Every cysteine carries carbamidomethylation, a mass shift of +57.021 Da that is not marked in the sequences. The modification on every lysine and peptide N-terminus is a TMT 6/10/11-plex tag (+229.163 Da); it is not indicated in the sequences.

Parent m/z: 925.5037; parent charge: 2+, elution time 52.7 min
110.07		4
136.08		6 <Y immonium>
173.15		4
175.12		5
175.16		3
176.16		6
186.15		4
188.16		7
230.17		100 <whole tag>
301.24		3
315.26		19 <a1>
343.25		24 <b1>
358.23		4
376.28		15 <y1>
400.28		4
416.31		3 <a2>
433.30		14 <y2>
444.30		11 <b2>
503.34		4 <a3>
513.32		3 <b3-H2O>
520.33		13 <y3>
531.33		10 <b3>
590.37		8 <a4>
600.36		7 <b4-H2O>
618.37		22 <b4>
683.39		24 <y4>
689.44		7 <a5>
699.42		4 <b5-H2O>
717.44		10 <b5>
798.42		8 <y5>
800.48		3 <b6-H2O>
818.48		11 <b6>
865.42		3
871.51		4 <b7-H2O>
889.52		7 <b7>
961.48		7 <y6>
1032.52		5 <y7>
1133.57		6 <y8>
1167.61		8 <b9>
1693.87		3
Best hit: LTSSVTAYDYSGK
Conf.: very high
Alternative assignments: none
Modified residues: only the fixed ones | Elemental formula: C77[13C]8H134N16[15N]2O27 | Calculated mass: 1848.9875 Da | Error: +2.9 ppm | Matched intensity: 88% | Cleavages seen: 12 of 12 | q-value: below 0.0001 | From protein: Cytochrome c oxidase subunit 7A2-like, mitochondrial (Cox7a2l, Q61387) | Organism: Mus musculus

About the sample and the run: Organism: Mus musculus. Experimental condition: material: skeletal muscle. Proteolysis: trypsin. Spectra from Q Exactive HF.